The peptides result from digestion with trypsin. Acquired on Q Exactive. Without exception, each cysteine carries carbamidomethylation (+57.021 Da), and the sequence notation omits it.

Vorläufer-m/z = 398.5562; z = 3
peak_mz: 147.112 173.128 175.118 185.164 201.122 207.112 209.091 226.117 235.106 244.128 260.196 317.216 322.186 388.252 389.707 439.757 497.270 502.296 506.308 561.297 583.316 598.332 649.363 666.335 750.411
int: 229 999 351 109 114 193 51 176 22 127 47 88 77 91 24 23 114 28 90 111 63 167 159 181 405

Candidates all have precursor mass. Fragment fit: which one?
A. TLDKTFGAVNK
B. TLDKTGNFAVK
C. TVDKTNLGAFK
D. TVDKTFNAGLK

TVDKTFNAGLK, labeled D. The number of matched b and y ions is 1 for A, 2 for B, 6 for C and 10 for D.

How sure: high, 99%
Explained peaks: {"y1": 147.112, "y2": 260.196, "y3": 317.216, "y4": 388.252, "y5": 502.296, "y6": 649.363, "y7": 750.411, "y8^2+": 439.757, "y9^2+": 497.270, "b2": 201.122, "a2": 173.128, "int(DK)": 244.128}